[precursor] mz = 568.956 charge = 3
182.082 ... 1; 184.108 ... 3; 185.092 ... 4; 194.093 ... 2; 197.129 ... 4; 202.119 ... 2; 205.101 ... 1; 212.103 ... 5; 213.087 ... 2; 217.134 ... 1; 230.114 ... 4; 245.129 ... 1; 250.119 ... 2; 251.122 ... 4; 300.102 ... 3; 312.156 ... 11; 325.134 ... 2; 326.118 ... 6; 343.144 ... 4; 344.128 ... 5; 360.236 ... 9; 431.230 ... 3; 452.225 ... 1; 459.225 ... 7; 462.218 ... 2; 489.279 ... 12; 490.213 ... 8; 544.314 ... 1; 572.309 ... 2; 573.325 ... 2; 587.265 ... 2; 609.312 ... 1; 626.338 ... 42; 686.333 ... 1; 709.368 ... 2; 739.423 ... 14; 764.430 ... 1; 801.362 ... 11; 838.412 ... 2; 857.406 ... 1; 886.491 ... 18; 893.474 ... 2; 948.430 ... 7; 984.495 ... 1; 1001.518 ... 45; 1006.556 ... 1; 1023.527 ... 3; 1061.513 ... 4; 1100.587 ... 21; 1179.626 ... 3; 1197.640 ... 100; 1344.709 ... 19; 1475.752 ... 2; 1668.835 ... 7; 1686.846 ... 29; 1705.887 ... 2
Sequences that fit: {"QTMFPVDFIHEGKR": "secure, 99%"}
Theoretical neutral mass: 1703.8454 Da
Matched intensity: 81%
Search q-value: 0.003
From protein: Acetyl-CoA carboxylase (ACC1, Q00955)
Position in protein: 616-629
Organism: Saccharomyces cerevisiae
Neutral mass: 1703.846 Da
Stretches of unproven order: Q1-T2, G12-R14
Identified fragments: y_3 +GKR (360.236), y_4 +E (489.279), y_5 +H (626.338), y_6 +I (739.423), y_7 +F (886.491), y_8 +D (1001.518), y_9 +V (1100.587), y_10 +P (1197.640), y_11 +F (1344.709), y_12 +M (1475.752), b_2 +QT (230.114), y_5-NH3 (609.312), y_8-NH3 (984.495), y_10-H2O (1179.626), b_2-H2O (212.103), b_2-NH3 (213.087), b_3-H2O (343.144), b_3-NH3 (344.128), b_4-H2O (490.213), b_5-H2O (587.265), b_6-H2O (686.333), b_7-H2O (801.362), b_8-H2O (948.430), b_9-H2O (1061.513), a_2 (202.119), internal PV (197.129), internal FP-CO (217.134), internal FP (245.129), internal PVD (312.156), internal HEGK (452.225), internal FPVD (459.225), internal PVDFI (572.309), internal PVDFIH (709.368)

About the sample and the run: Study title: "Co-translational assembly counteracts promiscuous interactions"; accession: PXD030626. Taxonomy: Saccharomyces cerevisiae. The sample: material: affinity pull-down eluate. Digested with trypsin. These spectra were measured on Orbitrap Fusion Lumos. These are deconvoluted peaks, so an ion of higher charge, the precursor included, can appear at its 1+ m/z.